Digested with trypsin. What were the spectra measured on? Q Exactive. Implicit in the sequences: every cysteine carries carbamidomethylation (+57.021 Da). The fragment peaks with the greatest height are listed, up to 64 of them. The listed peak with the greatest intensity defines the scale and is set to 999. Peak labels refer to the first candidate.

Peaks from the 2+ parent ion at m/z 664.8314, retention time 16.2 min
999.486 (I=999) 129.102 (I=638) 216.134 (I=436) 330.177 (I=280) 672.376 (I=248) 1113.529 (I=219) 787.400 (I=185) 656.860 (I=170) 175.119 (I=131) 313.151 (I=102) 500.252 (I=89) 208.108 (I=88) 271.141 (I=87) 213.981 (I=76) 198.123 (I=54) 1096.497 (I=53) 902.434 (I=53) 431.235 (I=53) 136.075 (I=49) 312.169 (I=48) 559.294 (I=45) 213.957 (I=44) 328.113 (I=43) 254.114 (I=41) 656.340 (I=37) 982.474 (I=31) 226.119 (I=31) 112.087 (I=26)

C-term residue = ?
Arginine, symbol R.

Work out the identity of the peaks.
Imm-R-NH3 = 112.087, y1+ = 175.119, b2-H2O+ = 198.123, b2+ = 216.134, int(QAA) = 271.141, b3-H2O+ = 312.169, b3-NH3+ = 313.151, int(PDD) = 328.113, b3+ = 330.177, y4+ = 431.235, y9++ = 500.252, y5+ = 559.294, y6+ = 672.376, y7+ = 787.400, y8+ = 902.434, y9+ = 999.486, y10-NH3+ = 1096.497, y10+ = 1113.529

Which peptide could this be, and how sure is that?
SKNPDDLQAANR
Confidence: 99%
Also possible: none close

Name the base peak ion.
Identity of m/z 999.486: y9+ - the last 9 residues (PDDLQAANR), charge 1+.

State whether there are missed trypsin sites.
missed=1; after K2.

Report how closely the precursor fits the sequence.
That is an error of +0.2 ppm, since the calculated m/z is 664.8313.

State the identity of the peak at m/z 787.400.
The peak at m/z 787.400 is y7+: the last 7 residues (DLQAANR), charge 1+.